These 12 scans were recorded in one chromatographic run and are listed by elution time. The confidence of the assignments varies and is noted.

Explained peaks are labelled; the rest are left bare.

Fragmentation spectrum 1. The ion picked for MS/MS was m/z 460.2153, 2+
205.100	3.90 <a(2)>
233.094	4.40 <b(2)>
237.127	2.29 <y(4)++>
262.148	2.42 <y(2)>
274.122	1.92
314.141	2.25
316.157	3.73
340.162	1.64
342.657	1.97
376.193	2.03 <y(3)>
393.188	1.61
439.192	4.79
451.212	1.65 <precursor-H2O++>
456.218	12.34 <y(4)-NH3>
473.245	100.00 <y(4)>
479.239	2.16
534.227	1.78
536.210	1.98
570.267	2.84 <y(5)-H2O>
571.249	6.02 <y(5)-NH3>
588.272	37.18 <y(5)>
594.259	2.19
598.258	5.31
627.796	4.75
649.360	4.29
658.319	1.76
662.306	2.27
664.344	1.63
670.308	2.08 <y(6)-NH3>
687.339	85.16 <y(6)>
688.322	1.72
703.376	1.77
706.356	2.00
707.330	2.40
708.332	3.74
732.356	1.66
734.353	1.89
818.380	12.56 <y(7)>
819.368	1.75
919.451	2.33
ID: TMVDPNSR, probability 0.99
Mass error: -7.5 ppm; Bonds covered: 6 of 7; Protein: Alpha-parvin (PARVA, Q9NVD7)

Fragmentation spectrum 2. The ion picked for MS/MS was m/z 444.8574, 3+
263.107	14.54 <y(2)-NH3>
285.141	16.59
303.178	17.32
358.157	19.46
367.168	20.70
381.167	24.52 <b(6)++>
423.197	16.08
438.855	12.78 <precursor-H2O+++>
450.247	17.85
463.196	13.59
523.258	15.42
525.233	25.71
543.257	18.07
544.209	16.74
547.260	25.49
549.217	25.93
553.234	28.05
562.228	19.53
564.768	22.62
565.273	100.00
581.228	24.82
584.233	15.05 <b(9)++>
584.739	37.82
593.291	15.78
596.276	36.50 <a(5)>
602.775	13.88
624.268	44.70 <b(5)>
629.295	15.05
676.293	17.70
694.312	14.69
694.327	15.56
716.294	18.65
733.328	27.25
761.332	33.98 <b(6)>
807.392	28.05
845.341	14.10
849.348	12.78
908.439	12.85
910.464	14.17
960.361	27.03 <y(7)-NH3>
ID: AHFMHHYENF, probability 0.75 / something else, probability 0.25

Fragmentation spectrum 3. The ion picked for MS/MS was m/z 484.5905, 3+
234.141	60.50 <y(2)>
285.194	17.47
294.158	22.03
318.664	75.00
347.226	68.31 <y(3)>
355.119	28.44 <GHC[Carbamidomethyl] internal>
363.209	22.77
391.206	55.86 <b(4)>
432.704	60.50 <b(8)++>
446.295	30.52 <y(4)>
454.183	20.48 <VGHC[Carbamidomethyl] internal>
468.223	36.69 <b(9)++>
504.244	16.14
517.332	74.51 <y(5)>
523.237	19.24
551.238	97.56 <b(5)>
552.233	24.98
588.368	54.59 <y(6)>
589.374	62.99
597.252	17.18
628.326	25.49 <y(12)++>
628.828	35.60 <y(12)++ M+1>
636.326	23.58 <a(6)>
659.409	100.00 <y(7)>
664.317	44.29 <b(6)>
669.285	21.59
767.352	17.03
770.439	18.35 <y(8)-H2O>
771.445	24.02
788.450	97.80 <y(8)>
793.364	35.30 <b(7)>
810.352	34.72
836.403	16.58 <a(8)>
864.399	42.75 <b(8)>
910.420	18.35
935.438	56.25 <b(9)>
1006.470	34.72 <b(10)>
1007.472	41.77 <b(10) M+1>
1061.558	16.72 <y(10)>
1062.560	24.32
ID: PVGHC[Carbamidomethyl]LEAAAVLSK, probability 0.90
Mass error: -7.3 ppm; Bonds covered: 10 of 13

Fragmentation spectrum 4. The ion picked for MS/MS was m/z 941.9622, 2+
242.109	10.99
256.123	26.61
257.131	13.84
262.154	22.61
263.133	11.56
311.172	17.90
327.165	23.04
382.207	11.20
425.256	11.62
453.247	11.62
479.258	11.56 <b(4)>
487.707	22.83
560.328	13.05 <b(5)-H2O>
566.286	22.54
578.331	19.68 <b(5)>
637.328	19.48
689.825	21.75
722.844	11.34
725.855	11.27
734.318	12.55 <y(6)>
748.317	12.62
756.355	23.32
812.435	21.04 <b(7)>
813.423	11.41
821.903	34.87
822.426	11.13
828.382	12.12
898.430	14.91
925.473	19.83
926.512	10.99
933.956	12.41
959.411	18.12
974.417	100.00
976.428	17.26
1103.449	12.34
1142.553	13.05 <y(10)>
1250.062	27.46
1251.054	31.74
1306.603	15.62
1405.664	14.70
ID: ELHVVYALSHVC[Carbamidomethyl]GQDR, probability 0.90
Mass error: -3.0 ppm; Bonds covered: 5 of 15; Protein: Ras GTPase-activating protein 1 (RASA1, P20936)

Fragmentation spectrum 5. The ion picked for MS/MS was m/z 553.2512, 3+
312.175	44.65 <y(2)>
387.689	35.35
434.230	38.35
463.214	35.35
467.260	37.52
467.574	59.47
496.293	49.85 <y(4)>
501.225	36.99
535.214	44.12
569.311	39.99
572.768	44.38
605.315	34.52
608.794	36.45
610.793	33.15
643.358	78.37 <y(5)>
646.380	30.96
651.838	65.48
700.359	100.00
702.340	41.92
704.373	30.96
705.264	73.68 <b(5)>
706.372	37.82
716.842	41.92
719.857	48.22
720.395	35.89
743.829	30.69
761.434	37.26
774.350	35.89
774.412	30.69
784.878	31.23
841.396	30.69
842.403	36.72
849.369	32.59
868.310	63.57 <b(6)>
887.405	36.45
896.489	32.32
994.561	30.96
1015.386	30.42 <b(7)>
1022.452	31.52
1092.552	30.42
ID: KWC[Carbamidomethyl]DDYFFIAHR, probability 0.90
Mass error: -11.4 ppm; Bonds covered: 5 of 11; Protein: Oxygen-dependent coproporphyrinogen-III oxidase, mitochondrial (CPOX, P36551)

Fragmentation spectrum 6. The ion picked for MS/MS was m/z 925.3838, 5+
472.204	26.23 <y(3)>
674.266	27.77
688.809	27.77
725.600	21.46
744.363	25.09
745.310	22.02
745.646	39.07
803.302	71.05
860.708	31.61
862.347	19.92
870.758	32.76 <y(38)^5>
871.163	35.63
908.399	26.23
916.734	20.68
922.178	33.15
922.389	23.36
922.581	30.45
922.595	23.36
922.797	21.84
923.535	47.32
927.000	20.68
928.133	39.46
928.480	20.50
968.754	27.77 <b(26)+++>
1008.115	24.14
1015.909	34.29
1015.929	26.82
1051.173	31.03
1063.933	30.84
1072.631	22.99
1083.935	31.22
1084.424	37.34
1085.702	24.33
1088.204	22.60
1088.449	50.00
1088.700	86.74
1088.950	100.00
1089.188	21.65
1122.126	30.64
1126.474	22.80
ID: C[Carbamidomethyl]LPGHWGLSHDLLGC[Carbamidomethyl]RPC[Carbamidomethyl]DC[Carbamidomethyl]DVGGALDPQC[Carbamidomethyl]DEGTGQC[Carbamidomethyl]HC[Carbamidomethyl]R, probability 0.45 / EYIQKYATEEALKEQEEGTGDSSSESSMSDFSEDEAQDMEL, probability 0.10 / something else, probability 0.45
More than one peptide fits the precursor and some of the fragments.

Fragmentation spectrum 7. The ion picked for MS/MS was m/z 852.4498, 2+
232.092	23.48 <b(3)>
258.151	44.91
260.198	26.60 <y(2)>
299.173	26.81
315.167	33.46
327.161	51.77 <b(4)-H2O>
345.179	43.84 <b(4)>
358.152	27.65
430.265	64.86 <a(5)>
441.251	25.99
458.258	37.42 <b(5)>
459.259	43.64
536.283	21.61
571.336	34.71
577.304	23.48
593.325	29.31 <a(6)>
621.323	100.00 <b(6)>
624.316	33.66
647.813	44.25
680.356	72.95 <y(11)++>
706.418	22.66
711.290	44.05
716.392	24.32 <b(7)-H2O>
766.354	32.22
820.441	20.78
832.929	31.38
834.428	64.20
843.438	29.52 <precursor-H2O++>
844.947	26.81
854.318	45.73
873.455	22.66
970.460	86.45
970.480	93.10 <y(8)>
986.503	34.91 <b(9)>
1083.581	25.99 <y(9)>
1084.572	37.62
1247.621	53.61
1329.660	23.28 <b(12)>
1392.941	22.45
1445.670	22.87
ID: SGSLLYLHDTLEDIK, probability 0.99
Mass error: +4.3 ppm; Bonds covered: 8 of 14; Protein: Deubiquitinating protein VCPIP1 (VCPIP1, Q96JH7)

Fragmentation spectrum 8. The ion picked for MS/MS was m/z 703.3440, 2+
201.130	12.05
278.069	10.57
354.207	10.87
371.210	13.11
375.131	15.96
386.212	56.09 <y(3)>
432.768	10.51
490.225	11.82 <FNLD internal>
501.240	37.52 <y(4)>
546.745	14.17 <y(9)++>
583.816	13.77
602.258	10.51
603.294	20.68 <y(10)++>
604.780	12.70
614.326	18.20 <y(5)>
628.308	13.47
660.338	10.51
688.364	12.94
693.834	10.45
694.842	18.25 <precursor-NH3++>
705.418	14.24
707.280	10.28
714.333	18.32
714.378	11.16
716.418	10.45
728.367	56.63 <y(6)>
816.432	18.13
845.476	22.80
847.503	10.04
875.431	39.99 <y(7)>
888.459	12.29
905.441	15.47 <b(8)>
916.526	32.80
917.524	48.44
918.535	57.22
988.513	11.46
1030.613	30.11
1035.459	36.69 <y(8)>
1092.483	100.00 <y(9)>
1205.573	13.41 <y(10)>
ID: SLIGC[Carbamidomethyl]FNLDPNR, probability 0.99
Mass error: -6.1 ppm; Bonds covered: 8 of 11; Protein: THO complex subunit 2 (THOC2, Q8NI27)

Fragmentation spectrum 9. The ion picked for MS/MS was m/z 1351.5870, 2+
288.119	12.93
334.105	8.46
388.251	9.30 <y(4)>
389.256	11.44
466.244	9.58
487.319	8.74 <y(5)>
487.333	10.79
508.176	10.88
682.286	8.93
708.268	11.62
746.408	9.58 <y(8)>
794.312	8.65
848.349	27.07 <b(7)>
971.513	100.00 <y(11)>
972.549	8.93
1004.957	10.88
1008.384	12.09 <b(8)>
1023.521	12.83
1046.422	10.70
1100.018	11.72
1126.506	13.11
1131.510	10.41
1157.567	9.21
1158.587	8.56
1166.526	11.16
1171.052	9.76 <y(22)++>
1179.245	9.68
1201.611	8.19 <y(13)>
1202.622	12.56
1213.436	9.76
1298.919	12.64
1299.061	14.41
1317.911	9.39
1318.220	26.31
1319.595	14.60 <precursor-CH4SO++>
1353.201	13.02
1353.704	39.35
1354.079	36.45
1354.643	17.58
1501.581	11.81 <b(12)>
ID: MTEEPLM[Oxidation]C[Carbamidomethyl]AYC[Carbamidomethyl]VTEPGAGSDVAGIK, probability 0.50 / M[Oxidation]TEEPLMC[Carbamidomethyl]AYC[Carbamidomethyl]VTEPGAGSDVAGIK, probability 0.40
Same sequence; the site is what is uncertain.
Protein: Medium-chain specific acyl-CoA dehydrogenase, mitochondrial (ACADM, P11310)

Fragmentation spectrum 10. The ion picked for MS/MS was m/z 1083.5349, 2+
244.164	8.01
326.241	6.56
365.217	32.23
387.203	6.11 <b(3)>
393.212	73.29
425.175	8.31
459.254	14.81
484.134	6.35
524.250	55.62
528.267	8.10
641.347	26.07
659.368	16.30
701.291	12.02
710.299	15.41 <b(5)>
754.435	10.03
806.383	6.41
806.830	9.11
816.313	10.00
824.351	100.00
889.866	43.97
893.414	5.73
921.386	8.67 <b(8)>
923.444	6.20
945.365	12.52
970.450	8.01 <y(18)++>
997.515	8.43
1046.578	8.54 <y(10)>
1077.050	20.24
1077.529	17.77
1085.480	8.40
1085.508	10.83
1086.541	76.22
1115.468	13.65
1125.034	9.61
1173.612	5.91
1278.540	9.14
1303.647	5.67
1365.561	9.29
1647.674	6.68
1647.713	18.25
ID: LLC[Carbamidomethyl]YC[Carbamidomethyl]PGGQAGGAQQGFLLR, probability 0.90
Mass error: +2.0 ppm; Bonds covered: 5 of 19; Protein: UMP-CMP kinase 2, mitochondrial (CMPK2, Q5EBM0)

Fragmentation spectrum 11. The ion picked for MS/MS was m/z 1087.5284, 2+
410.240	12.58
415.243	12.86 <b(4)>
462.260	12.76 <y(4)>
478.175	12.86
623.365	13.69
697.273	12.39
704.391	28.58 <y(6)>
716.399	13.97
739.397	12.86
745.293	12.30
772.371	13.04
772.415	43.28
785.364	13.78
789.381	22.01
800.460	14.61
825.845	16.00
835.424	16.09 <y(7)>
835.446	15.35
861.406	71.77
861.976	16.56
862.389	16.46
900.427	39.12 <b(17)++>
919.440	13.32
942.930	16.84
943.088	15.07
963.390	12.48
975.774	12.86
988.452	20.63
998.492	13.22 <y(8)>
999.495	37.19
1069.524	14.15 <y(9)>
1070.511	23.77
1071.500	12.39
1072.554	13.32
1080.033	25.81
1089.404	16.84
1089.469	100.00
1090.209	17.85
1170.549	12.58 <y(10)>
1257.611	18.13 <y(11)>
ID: VTITADKSTSTAYMELSSLR, probability 0.90
Mass error: -23.6 ppm; Bonds covered: 9 of 19; Protein: Immunoglobulin heavy variable 1-69 (IGHV1-69, P01742)

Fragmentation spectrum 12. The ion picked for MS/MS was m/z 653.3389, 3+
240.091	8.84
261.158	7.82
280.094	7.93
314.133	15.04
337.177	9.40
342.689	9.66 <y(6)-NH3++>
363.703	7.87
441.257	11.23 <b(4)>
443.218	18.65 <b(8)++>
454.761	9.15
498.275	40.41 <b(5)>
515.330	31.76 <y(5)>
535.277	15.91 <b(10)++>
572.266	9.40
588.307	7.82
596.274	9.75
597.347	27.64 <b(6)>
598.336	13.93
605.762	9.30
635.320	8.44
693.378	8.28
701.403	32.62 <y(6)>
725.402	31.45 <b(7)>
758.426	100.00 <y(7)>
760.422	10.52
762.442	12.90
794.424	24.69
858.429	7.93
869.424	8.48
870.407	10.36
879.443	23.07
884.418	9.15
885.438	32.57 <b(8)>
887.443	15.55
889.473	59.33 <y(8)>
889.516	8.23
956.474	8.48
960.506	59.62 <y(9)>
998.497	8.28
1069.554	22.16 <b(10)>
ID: RLGNGVQC[Carbamidomethyl]LAMGWGLLGR, probability 0.99
Mass error: -9.7 ppm; Bonds covered: 10 of 17; Protein: Neutrophil elastase (ELANE, P08246)

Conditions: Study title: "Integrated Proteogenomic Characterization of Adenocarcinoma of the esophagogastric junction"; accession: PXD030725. Sample: Homo sapiens. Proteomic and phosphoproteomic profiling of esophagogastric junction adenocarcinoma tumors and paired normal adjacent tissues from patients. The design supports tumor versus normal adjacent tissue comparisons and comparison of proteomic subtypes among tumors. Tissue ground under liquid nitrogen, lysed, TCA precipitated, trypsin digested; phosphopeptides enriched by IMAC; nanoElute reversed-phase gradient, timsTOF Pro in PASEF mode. Conditions of this sample: material: esophagogastric junction tissue. The digest was prepared with trypsin.